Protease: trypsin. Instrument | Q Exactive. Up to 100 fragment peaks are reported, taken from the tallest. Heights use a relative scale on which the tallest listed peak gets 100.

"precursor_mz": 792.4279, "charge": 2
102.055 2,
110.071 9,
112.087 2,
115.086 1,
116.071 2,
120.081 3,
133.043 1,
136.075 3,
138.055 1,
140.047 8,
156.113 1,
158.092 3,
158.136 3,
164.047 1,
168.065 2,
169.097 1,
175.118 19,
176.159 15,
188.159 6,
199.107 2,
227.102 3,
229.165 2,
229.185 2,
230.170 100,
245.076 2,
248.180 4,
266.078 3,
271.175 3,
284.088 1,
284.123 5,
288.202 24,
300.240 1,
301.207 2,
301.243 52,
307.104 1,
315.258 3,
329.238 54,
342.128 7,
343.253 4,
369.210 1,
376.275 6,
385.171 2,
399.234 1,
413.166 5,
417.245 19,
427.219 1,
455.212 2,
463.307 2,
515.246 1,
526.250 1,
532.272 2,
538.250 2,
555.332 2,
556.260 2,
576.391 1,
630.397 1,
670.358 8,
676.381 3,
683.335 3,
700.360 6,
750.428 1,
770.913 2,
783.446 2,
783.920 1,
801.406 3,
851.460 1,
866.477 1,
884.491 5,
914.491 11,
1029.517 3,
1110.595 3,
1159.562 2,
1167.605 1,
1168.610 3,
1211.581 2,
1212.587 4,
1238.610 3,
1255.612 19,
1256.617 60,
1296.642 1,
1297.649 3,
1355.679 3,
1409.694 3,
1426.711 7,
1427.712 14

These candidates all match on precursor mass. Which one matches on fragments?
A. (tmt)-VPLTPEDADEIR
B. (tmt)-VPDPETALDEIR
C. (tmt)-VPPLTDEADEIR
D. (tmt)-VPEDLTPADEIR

D fits best. Per candidate, the matched b and y ions number 8 for A, 8 for B, 8 for C and 16 for D.

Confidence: near certain
Peak labels: 102.055: imm(E); 112.087: imm(R-NH3); 158.092: y1-NH3; 169.097: internal-PA; 175.118: y1; 199.107: internal-TP; 227.102: internal-PE; 230.170: intact tag; 245.076: internal-ED; 271.175: y2-NH3; 284.123: internal-PAD; 288.202: y2; 301.243: a1; 329.238: b1; 342.128: internal-PED; 385.171: internal-TPAD; 399.234: y3-H2O; 413.166: internal-PADE; 417.245: y3; 427.219: internal-DLTP; 455.212: internal-PEDL; 515.246: y4-NH3; 526.250: internal-PADEI; 532.272: y4; 555.332: b3; 556.260: internal-PEDLT; 670.358: b4; 683.335: y6-NH3; 700.360: y6; 783.446: b5; 801.406: y7; 866.477: b6-H2O; 884.491: b6; 914.491: y8; 1029.517: y9; 1167.605: b9; 1255.612: y11; 1296.642: b10